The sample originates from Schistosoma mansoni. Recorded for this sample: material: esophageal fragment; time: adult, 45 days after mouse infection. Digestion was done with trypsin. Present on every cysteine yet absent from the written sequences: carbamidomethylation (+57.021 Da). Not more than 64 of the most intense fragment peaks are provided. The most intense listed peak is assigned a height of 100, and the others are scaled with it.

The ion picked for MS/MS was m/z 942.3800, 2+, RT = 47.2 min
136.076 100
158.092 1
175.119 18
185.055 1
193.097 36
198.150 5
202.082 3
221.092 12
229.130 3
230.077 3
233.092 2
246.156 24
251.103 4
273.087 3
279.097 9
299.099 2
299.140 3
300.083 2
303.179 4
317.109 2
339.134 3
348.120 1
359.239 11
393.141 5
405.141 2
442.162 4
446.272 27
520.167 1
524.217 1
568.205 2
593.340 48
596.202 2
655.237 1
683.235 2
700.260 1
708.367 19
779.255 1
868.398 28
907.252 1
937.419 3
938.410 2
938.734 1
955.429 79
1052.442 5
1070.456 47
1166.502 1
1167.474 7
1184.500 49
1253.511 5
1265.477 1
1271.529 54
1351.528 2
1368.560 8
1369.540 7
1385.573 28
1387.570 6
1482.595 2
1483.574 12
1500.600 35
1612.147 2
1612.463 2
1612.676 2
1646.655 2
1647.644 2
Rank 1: GYYDNSNDSCDFSIAR
Probability: 0.99
Modifications: only the fixed ones; Molecular formula: C78H110N22O31S; Monoisotopic mass: 1882.7428 Da; Error: +1.4 ppm; Bonds covered: 14 of 15; Protein: Glycogen debranching enzyme (A0A3Q0KC14); Neutral mass: 1882.745 Da; Order not fixed by the main ion series: G1-Y2
Peak labels:
136.08  immonium Y
158.09  y1-NH3
175.12  y1
193.10  a2
202.08  NS internal
221.09  b2
229.13  y2-NH3
230.08  DN internal
246.16  y2
251.10  YD-CO internal
279.10  YD internal
299.10  DNS-H2O internal
317.11  DNS internal
359.24  y3
393.14  YDN internal
442.16  YYD internal
446.27  y4
593.34  y5
596.20  b5-NH3
683.24  b6-NH3
700.26  b6
708.37  y6
868.40  y7
937.42  y8-H2O
938.41  y8-NH3
955.43  y8
1052.44  y9-H2O
1070.46  y9
1167.47  y10-NH3
1184.50  y10
1253.51  y11-H2O
1271.53  y11
1368.56  y12-NH3
1385.57  y12
1482.60  y13-H2O
1483.57  y13-NH3
1500.60  y13